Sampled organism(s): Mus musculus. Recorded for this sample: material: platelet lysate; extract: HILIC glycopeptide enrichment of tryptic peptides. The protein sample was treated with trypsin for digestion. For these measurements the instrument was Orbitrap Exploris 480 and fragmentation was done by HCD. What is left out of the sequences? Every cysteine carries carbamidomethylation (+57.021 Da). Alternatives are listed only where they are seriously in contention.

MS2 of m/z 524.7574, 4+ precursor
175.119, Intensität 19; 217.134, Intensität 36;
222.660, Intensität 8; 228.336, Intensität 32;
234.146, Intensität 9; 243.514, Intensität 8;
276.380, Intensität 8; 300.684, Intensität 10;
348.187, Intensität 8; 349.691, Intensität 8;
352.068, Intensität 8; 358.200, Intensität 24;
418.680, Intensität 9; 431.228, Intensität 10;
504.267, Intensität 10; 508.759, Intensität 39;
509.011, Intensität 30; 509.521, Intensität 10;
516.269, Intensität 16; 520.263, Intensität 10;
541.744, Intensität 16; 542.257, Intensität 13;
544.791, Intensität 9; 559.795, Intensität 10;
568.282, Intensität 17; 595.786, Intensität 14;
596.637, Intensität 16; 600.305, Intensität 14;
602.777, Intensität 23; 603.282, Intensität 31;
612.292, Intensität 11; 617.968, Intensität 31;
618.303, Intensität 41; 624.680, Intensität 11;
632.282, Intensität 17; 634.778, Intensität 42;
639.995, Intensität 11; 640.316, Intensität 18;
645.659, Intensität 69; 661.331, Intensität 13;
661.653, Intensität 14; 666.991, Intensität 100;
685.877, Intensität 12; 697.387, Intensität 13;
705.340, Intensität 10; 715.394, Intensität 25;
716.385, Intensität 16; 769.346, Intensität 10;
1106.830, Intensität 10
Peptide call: PFNRLSIGEGQQHHM[Oxidation]GGSK
Confidence in the match: secure, 99%
Lower-ranked matches: none close
Modified residues: oxidation on M15
Elemental formula: C88H138N30O28S
Precursor mass error: -0.6 ppm
Share of listed intensity explained: 56%
Organism: Mus musculus
Measured neutral mass: 2095.000 Da
Termini: one end was not made by the enzyme
What each peak is: 666.991 = y18+++, 634.778 = y12++, 618.303 = y17+++ M+1, 508.759 = precursor-CH4SO++++, 217.134 = a2+, 603.282 = y12-CH4SO++ M+1, 617.968 = y17+++, 509.011 = precursor-CH4SO++++ M+1, 715.394 = b6+, 358.200 = b6++, 602.777 = y12-CH4SO++, 632.282 = y6+, 568.282 = y6-CH4SO+, 541.744 = y10++, 697.387 = b6-H2O+, 705.340 = y7-CH4SO+, 769.346 = y7+, 431.228 = y5-CH4SO+, 234.146 = y2+, 348.187 = y4+